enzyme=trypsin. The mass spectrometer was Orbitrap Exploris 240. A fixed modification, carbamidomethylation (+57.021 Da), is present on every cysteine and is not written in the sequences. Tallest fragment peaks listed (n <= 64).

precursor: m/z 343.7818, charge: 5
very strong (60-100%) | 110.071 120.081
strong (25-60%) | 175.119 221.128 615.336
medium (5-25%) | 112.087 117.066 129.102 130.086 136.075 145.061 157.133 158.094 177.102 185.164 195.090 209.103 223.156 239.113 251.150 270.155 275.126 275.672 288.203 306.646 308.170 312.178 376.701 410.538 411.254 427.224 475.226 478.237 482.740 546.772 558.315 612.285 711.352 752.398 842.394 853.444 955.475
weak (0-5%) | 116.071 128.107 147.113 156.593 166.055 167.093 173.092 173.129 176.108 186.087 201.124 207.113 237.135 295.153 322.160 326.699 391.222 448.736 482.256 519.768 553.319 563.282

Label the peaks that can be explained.
175.119 = y(1), 475.226 = y(4), 612.285 = y(5), 306.646 = y(5) 2+, 711.352 = y(6), 842.394 = y(7), 955.475 = y(8), 478.237 = y(8) 2+, 546.772 = y(9) 2+, 410.538 = y(10) 3+, 312.178 = b(6) 2+, 158.094 = y(1)-NH3, 157.133 = a(2), 110.071 = imm H, 112.087 = imm R-NH3

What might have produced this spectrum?
ALVTTHHLMVHGNER
Conf.: very strong
Probable second peptide in the scan: TFSGQTHGFVHR, 4+, precursor 344.17. Ions: 558.315 = y(4), 615.336 = y(5), 752.398 = y(6), 853.444 = y(7)